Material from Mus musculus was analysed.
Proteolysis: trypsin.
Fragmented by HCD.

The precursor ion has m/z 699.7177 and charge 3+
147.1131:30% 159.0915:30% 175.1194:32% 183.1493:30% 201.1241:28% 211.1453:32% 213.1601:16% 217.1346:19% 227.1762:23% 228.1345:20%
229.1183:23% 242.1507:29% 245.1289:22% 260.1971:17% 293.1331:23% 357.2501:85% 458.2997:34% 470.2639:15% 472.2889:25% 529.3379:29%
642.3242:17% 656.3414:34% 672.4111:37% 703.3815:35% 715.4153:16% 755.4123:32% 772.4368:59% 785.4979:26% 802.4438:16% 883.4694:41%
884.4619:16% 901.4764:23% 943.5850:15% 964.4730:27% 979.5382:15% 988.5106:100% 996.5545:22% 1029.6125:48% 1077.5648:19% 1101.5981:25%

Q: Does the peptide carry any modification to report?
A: None to report.

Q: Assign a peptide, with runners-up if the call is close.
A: LDLQWVQILSEGWATPLK
Reliability: near certain

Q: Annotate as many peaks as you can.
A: y1 147.1131, y2 260.1971, y3 357.2501, y4 458.2997, y5 529.3379, y6 715.4153, y7 772.4368, y8 901.4764, y9 988.5106, y10 1101.5981, b2 229.1183, b4 470.2639, b5 656.3414, b6 755.4123, b7 883.4694, b8 996.5545, y8-17 884.4619, a2 201.1241, internal PL-28 183.1493, internal PL 211.1453, internal IL 227.1762, internal VQ 228.1345, internal LQ 242.1507, imm W 159.0915

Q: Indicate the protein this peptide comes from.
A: Bifunctional 3'-phosphoadenosine 5'-phosphosulfate synthase 2 (Papss2, O88428), residues 253 to 270; the same sequence is also encoded elsewhere (other genes: 1).

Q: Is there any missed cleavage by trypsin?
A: Zero missed sites.

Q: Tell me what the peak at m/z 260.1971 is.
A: The signal at m/z 260.1971 is annotated y2: the last 2 residues (LK), charge 1+.

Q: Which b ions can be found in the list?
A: b2, b4, b5, b6, b7 and b8.